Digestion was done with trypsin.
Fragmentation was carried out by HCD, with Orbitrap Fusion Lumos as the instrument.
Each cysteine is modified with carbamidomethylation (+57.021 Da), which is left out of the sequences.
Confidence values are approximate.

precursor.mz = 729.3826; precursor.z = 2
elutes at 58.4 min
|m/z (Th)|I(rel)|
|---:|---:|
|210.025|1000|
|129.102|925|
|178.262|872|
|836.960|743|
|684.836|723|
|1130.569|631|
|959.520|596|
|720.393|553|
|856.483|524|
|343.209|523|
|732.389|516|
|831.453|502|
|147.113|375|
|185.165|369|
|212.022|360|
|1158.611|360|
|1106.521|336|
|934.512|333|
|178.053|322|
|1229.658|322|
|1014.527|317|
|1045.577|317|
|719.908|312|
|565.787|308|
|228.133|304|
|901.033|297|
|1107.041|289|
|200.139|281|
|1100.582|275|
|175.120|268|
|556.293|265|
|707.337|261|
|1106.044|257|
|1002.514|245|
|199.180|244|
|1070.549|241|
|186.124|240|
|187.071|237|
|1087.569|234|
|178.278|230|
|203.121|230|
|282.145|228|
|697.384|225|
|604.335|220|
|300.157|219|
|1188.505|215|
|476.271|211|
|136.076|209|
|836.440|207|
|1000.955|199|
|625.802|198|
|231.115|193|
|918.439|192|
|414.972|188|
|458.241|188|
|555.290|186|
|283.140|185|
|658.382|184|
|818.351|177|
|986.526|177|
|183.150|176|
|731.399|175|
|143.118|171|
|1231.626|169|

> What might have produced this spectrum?
EGLAQQVQQSLEK [confident, 99%]

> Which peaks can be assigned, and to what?
147.11 -> y1; 476.27 -> y4; 604.34 -> y5; 732.39 -> y6; 831.45 -> y7; 959.52 -> y8; 1087.57 -> y9; 1158.61 -> y10; 187.07 -> b2; 300.16 -> b3; 129.10 -> y1-H2O; 1070.55 -> y9-NH3; 282.15 -> b3-H2O; 836.44 -> b8-H2O